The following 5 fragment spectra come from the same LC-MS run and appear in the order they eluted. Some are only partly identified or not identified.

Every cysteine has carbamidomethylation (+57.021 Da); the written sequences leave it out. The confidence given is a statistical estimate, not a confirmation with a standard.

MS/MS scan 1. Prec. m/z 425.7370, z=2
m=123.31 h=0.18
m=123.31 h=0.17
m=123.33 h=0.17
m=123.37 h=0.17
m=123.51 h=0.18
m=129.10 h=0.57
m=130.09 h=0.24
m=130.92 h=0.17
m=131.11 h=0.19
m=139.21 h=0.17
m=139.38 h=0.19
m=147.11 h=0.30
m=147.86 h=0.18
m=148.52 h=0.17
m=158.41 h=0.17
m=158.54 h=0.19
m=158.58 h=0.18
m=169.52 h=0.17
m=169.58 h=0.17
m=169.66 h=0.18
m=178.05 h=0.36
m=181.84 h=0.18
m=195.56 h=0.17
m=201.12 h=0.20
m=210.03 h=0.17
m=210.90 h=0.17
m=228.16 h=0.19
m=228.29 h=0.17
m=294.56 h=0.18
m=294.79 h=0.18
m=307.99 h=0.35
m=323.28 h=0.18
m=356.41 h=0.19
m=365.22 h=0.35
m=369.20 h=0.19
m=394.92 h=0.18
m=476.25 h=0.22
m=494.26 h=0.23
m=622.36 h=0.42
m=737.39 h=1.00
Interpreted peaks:
147.11 y1 +K
365.22 y3 +FA
494.26 y4 +E
622.36 y5 +K
737.39 y6 +D
369.20 y6²⁺
129.10 y1-H2O
130.09 y1-NH3
476.25 y4-H2O
201.12 a2
Peptide: IDKEFAK [fairly high, 90%]
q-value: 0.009
Stretches of unproven order: F5-A6

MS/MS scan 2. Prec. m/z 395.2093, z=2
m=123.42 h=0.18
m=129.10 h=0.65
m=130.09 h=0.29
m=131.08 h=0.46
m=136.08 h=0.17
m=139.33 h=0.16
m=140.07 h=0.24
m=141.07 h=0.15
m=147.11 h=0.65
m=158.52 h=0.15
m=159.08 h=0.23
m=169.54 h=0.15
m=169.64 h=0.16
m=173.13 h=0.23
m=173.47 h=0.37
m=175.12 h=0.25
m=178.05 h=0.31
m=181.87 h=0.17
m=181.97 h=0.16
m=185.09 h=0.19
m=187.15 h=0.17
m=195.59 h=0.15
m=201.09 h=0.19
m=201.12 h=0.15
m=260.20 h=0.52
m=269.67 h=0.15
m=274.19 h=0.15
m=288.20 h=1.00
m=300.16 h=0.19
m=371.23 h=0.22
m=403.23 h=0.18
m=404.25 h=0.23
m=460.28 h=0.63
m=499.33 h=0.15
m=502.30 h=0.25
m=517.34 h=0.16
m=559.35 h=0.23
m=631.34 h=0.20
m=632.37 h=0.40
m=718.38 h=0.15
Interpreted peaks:
175.12 y1 +R
288.20 y2 +I
403.23 y3 +D
502.30 y4 +V
631.34 y5 +E
718.38 y6 +S
159.08 b2 +AS
141.07 b2-H2O
131.08 a2
Peptide: ASEVDIR [fairly high, 95%]
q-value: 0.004
Stretches of unproven order: none

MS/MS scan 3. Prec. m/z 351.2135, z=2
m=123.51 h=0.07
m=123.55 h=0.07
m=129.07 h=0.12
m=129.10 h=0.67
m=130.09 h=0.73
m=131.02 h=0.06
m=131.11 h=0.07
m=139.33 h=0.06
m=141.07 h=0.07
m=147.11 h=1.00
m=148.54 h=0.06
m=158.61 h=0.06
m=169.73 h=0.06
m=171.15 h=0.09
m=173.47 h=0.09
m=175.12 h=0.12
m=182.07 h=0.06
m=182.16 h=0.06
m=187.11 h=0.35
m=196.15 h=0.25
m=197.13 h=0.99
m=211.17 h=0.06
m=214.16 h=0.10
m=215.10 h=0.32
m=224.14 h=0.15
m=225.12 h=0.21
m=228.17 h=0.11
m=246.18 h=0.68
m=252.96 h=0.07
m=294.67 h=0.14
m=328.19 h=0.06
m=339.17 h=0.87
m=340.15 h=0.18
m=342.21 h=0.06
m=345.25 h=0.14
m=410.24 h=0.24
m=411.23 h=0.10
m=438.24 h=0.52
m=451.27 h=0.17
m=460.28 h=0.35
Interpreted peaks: no assignments
Peptide: unassigned

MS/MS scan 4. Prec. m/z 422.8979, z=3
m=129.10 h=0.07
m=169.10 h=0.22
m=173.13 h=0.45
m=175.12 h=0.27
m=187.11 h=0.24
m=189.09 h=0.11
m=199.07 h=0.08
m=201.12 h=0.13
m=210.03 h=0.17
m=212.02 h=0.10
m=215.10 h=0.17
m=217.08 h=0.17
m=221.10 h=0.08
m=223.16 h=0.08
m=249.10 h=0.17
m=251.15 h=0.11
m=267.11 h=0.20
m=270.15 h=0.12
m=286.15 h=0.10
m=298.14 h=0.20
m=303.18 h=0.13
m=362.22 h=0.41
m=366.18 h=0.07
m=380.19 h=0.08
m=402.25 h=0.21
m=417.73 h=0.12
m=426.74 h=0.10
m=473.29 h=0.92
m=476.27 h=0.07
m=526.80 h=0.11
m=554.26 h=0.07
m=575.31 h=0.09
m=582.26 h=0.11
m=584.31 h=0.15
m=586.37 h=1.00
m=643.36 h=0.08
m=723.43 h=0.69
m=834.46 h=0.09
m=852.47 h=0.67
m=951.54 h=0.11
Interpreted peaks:
175.12 y1 +R
526.80 y8²⁺
584.31 y9²⁺ +D
215.10 b2 +VD
286.15 y2-H2O
575.31 y9-H2O²⁺
187.11 a2
Peptide: VDSTKRLYER [low, 50%]; alternatively something unlisted [low, 50%]

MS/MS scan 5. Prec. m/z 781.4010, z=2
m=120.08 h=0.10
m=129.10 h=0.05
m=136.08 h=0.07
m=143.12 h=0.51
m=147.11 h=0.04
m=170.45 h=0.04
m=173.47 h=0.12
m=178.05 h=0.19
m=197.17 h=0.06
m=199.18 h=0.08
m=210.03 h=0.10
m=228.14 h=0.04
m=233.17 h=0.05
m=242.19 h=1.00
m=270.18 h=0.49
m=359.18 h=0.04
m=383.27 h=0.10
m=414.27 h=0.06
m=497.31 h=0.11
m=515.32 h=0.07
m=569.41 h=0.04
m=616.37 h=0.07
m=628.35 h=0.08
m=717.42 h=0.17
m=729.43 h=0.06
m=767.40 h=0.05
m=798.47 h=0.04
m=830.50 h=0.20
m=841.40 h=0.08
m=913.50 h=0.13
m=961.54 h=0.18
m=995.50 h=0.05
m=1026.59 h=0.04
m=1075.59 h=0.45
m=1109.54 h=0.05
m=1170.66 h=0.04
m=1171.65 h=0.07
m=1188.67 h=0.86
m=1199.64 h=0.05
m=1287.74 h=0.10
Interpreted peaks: no assignments
Peptide: not identified

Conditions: The sample analysed here came from Candidatus Kuenenia stuttgartensis. French press lysis, SEC (Superdex 200, 100 mM ammonium bicarbonate), GAPDH internal standard, DTT/IAA, trypsin digestion, C18 desalting, nano-LC-MS/MS on Orbitrap Fusion, 60 min gradient. Conditions of this sample: run type: fraction series; strain: CSTR1; material: cell extract; extract: size exclusion fraction F18 (0.5 mL); fraction: F18. Cleavage enzyme: trypsin. The instrument was Orbitrap Fusion, and the fragmentation method was HCD.